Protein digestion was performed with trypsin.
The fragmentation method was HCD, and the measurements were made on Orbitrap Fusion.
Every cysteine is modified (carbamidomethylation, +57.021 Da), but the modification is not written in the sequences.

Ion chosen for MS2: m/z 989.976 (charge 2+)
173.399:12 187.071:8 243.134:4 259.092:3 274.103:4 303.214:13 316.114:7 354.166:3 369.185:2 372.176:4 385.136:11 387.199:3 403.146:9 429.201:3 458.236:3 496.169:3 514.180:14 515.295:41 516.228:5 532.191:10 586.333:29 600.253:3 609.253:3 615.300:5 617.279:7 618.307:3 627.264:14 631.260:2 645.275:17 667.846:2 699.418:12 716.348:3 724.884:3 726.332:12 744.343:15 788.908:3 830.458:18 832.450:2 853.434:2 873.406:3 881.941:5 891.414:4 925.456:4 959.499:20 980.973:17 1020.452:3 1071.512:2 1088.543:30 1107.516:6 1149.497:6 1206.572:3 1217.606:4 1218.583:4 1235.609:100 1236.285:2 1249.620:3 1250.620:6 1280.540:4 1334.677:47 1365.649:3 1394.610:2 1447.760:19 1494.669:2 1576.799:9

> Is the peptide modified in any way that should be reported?
No, none to report.

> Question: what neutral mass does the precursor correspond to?
The value is 1977.937 Da, the product of (m/z − 1.00728) and 2.

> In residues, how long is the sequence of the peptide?
Residue count: 17.

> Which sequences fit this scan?
ESGEELVFEEMLAPDRK
Certainty: 0.99

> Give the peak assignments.
- int. GE, 187.071
- int. EL, 243.134
- int. EE, 259.092
- b3, 274.103
- y2, 303.214
- int. GEE, 316.114
- int. EEL-H2O, 354.166
- int. EEL, 372.176
- b4-H2O, 385.136
- b4, 403.146
- int. GEEL, 429.201
- b5-H2O, 514.180
- y4, 515.295
- b5, 532.191
- y5, 586.333
- a6, 617.279
- y10++, 618.307
- b6-H2O, 627.264
- b6, 645.275
- y11++, 667.846
- y6, 699.418
- a7, 716.348
- b7-H2O, 726.332
- b7, 744.343
- y13++, 788.908
- y7, 830.458
- y14++, 853.434
- b8-H2O, 873.406
- y15++, 881.941
- b8, 891.414
- y16++, 925.456
- y8, 959.499
- prec-H2O++, 980.973
- b9, 1020.452
- y9-NH3, 1071.512
- y9, 1088.543
- b10, 1149.497
- y10-H2O, 1217.606
- y10-NH3, 1218.583
- y10, 1235.609
- b11, 1280.540
- y11, 1334.677
- y12, 1447.760
- y13, 1576.799

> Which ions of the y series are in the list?
y2, y4, y5, y6, y7, y8, y9, y10, y11, y12, y13, y14, y15 and y16.

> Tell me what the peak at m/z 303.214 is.
Identity of m/z 303.214: y2 - the last 2 residues (RK), charge 1+.

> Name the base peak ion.
Assignment for m/z 1235.609: y10, i.e. the last 10 residues (FEEMLAPDRK), charge 1+.

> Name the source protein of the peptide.
RNA-binding protein KhpB (khpB, A0A0D8FT43), residues 231 to 247.